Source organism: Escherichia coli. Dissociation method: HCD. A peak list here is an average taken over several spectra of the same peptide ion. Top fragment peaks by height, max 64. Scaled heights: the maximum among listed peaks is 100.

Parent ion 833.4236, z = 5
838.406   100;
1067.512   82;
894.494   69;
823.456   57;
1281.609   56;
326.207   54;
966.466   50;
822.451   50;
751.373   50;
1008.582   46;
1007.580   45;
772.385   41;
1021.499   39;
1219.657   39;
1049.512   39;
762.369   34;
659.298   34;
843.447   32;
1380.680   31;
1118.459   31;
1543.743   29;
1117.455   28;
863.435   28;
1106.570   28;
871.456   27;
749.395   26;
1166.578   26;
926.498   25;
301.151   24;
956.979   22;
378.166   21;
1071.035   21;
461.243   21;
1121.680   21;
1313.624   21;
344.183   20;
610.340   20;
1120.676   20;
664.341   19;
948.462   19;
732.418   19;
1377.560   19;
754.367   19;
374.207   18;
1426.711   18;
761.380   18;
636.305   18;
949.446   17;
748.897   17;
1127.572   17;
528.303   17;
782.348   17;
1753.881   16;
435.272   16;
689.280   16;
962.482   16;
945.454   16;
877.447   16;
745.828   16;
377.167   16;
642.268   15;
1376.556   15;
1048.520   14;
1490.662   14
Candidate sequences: {"SNVTEGALVQNGQATALATVQQLDPIYVDVTQSSNDFLR": "highly likely"}
Mods: none; Calculated mass: 4162.0818 Da; Explained intensity: 43%; Bond coverage: 15 of 38; From protein: Multidrug efflux pump subunit AcrA (acrA, P0AE06); Protein positions: 187-225; Species: Escherichia coli; Residues the ladder does not order: S1-V3, T4-A7, Q10-D24, P25-I26, N35-D36, F37-R39
Ion assignments: 301.151 -> b3 | 374.207 -> internal PIY | 378.166 -> internal YVD | 435.272 -> y3 | 642.268 -> b7-NH3 | 659.298 -> b7 | 664.341 -> y5 | 751.373 -> y6 | 754.367 -> b8-H2O | 772.385 -> b8 | 838.406 -> y7 | 843.447 -> a9 | 871.456 -> b9 | 877.447 -> y15(2+) | 948.462 -> y8-H2O | 949.446 -> y8-NH3 | 966.466 -> y8 | 1049.512 -> y9-H2O | 1067.512 -> y9 | 1166.578 -> y10 | 1281.609 -> y11 | 1380.680 -> y12 | 1543.743 -> y13 | 1753.881 -> y15